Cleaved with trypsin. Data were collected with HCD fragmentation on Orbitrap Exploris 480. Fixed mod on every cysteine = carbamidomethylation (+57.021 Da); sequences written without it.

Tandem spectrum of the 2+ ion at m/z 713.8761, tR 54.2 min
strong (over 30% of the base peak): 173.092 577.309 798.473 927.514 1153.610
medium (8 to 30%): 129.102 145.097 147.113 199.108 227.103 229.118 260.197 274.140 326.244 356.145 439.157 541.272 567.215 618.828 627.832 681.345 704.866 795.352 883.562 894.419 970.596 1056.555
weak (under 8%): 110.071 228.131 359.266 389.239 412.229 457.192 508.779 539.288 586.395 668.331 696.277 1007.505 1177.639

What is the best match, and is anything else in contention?
  TATPEEPDQVVIK [high, 99%]

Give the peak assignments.
129.10 (y1-H2O); 145.10 (a2); 147.11 (y1); 173.09 (b2); 199.11 (internal TP); 227.10 (internal PE); 260.20 (y2); 274.14 (b3); 356.15 (internal PEE); 359.27 (y3); 457.19 (internal TPEE); 577.31 (y10^2); 586.40 (y5); 618.83 (y11-H2O^2); 627.83 (y11^2); 704.87 (precursor-H2O^2); 798.47 (y7); 927.51 (y8); 1056.56 (y9); 1153.61 (y10)

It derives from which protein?
DUF3869 domain-containing protein (EAJ06_10540, A0A4Q5HDQ4, Bacteroides intestinalis), residues 133 to 145 (shared; other genes: 2).

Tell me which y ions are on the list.
y1, y2, y3, y5, y7, y8, y9, y10 and y11.